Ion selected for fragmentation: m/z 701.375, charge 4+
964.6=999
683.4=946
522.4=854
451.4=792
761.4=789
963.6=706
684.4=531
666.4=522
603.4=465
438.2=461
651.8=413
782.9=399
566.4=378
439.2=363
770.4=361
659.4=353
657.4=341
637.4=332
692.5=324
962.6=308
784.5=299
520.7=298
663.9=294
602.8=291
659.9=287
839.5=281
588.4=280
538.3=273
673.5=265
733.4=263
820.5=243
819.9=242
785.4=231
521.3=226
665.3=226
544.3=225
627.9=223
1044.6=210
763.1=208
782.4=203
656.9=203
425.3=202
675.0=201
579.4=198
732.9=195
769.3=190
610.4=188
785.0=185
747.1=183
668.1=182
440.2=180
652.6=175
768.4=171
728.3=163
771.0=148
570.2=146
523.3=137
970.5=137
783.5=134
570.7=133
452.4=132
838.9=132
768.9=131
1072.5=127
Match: [TMTpro]-VDFIEAM[Oxidation]WQVVNWQDVAK[TMTpro]
Match confidence: weak, 60%
Lower-ranked matches: none of these - weak, 40%
Observed mass: 2801.471 Da
Annotation:
964.6=999 n/a
683.4=946 n/a
522.4=854 y(2)
451.4=792 y(1)
761.4=789 n/a
963.6=706 n/a
684.4=531 n/a
666.4=522 b(3)
603.4=465 y(3)-H2O
438.2=461 n/a
651.8=413 n/a
782.9=399 n/a
566.4=378 n/a
439.2=363 n/a
770.4=361 b(10) 2+
659.4=353 n/a
657.4=341 n/a
637.4=332 n/a
692.5=324 n/a
962.6=308 n/a
784.5=299 n/a
520.7=298 n/a
663.9=294 n/a
602.8=291 n/a
659.9=287 n/a
839.5=281 n/a
588.4=280 n/a
538.3=273 n/a
673.5=265 n/a
733.4=263 n/a
820.5=243 n/a
819.9=242 b(11) 2+
785.4=231 n/a
521.3=226 n/a
665.3=226 n/a
544.3=225 n/a
627.9=223 n/a
1044.6=210 n/a
763.1=208 n/a
782.4=203 n/a
656.9=203 n/a
425.3=202 n/a
675.0=201 n/a
579.4=198 n/a
732.9=195 n/a
769.3=190 n/a
610.4=188 n/a
785.0=185 n/a
747.1=183 n/a
668.1=182 n/a
440.2=180 n/a
652.6=175 n/a
768.4=171 n/a
728.3=163 n/a
771.0=148 n/a
570.2=146 n/a
523.3=137 y(2) 13C
970.5=137 n/a
783.5=134 n/a
570.7=133 n/a
452.4=132 y(1) 13C
838.9=132 y(11) 2+
768.9=131 n/a
1072.5=127 n/a

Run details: This sample is of Streptomyces formicae origin. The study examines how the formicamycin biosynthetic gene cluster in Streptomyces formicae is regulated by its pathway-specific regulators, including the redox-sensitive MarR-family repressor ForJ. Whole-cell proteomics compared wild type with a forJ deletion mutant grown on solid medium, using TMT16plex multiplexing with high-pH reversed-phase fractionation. Experimental condition: material: whole-cell biomass; medium: SFM agar; time: 5 days growth. Protease: trypsin. Measured on Orbitrap Eclipse (CID). MS2 resolution: low (0.5 m/z tolerance).